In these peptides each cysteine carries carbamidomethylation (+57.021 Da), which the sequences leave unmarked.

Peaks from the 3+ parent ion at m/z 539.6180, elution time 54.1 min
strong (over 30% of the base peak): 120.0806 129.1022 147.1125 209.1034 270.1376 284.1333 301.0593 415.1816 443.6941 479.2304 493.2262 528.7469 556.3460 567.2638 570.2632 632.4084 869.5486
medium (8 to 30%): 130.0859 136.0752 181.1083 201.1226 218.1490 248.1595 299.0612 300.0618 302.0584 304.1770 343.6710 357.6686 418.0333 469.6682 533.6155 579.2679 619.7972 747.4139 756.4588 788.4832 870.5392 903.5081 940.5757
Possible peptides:
  SREGHFDGVATVLTK (almost certain)
Mods: none; Precursor mass error: +0.2 ppm; Matched intensity: 58%; Backbone bonds with an ion: 9 of 14; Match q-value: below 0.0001; From protein: Pantothenate synthetase (panC, A0ABM5LXR5); Protein positions: 120-134; Organism: Bacillus atrophaeus
Ions assigned: imm F at 120.0806, y1-H2O at 129.1022, y1-NH3 at 130.0859, y1 at 147.1125, internal-TV at 201.1226, y2 at 248.1595, b5^2 at 284.1333, b6^2 at 357.6686, b7^2 at 415.1816, b8^2 at 443.6941, b9^2 at 493.2262, b10^2 at 528.7469, parent-H2O^3 at 533.6155, b5 at 567.2638, b11-H2O^2 at 570.2632, b11^2 at 579.2679, b12-H2O^2 at 619.7972, y8 at 788.4832, y9 at 903.5081

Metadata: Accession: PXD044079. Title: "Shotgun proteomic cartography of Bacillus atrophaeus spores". Source organism: Bacillus atrophaeus ATCC 9372. Shotgun proteomics was used to catalogue the proteome of Bacillus atrophaeus spores, a biological indicator used to test decontamination procedures. Four spore protein samples were analysed. The sample: strain: ATCC 9372; material: spores; extract: SDS-PAGE single band, trypsin digest. The peptides result from digestion with trypsin. The instrument was Q Exactive HF.